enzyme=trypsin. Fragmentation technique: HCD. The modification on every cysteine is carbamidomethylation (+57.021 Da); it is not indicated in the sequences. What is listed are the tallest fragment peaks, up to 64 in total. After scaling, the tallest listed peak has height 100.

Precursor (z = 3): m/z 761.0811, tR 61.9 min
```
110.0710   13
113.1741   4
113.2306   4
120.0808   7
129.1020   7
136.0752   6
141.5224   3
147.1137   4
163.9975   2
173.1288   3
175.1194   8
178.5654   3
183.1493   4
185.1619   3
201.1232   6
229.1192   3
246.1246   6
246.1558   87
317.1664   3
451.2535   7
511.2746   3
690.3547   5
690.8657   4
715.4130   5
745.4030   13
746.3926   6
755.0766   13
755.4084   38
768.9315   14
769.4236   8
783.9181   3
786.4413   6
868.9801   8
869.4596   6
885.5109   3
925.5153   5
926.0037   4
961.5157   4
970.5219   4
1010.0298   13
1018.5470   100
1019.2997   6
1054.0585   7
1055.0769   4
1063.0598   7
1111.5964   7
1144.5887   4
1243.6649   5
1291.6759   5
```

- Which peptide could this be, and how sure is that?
    RLFNVDRHVGMAVAGLLADAR: firm

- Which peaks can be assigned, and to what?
  b19++ at 1018.55 | y2 at 246.16 | p-NH3+++ at 755.41 | y15++ at 768.93 | b6 at 745.40 | imm H at 110.07 | p-H2O+++ at 755.08 | b19-NH3++ at 1010.03 | b16++ at 868.98 | y1 at 175.12 | y8-NH3 at 769.42 | y20++ at 1063.06 | b20++ at 1054.06 | imm F at 120.08 | b7++ at 451.25 | y8 at 786.44 | b12-NH3++ at 690.35 | y13 at 1243.66 | y7 at 715.41 | b17++ at 925.52 | y14++ at 690.87 | b14++ at 783.92 | y9 at 885.51 | b8-NH3++ at 511.27

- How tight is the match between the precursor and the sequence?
  The calculated m/z comes out at 761.0831, for an error of -2.6 ppm.

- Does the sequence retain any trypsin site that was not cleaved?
  2, after R1 and R7.

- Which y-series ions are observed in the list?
  y1, y2, y7, y8, y9, y13, y14, y15 and y20.

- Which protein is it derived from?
  Proteasome subunit alpha type-3 (PSMA3, P25788, Homo sapiens), residues 66 to 86; the same sequence is also encoded elsewhere (other genes: 1).